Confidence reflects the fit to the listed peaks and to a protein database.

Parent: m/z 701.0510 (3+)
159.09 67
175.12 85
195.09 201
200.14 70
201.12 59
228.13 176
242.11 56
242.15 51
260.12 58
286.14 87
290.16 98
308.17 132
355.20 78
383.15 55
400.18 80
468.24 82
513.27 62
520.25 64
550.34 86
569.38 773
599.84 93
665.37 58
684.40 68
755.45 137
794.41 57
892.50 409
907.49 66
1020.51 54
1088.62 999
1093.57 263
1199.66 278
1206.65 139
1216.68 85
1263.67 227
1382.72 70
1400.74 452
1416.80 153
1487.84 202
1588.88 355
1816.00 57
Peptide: GDLNLTASIQPVHADPAILR
Chance of being right: 0.99
Close rivals: nothing close
PTMs: none
Error: -0.8 ppm
Intensity explained: 70%
Peptide ends: one end was not made by the enzyme
Residues the ladder does not order: G1-L3, S8-I9, P11-V12, P16-L19
Explained peaks: y1 175.12, internal-LN-CO 200.14, internal-SI 201.12, internal-LN 228.13, internal-TAS-H2O 242.11, internal-IQ 242.15, internal-TAS 260.12, b3 286.14, internal-VHA 308.17, b4-NH3 383.15, b4 400.18, b5 513.27, internal-PVHAD 520.25, y5 569.38, y11-H2O^2 599.84, y6 684.40, y7 755.45, y8 892.50, y10 1088.62, y11-NH3 1199.66, y11 1216.68, y13 1416.80, y14 1487.84, y15 1588.88, y17 1816.00

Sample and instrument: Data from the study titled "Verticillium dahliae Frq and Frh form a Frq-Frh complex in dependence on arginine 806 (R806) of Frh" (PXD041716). The analysed material came from Verticillium dahliae JR2. Recorded for this sample: strain: JR2; material: mycelium; medium: simulated xylem medium; time: 2 days; extract: GFP pull-down eluate. The digest was prepared with trypsin. The instrument was Q Exactive HF. These are deconvoluted peaks, so an ion of higher charge, the precursor included, can appear at its 1+ m/z.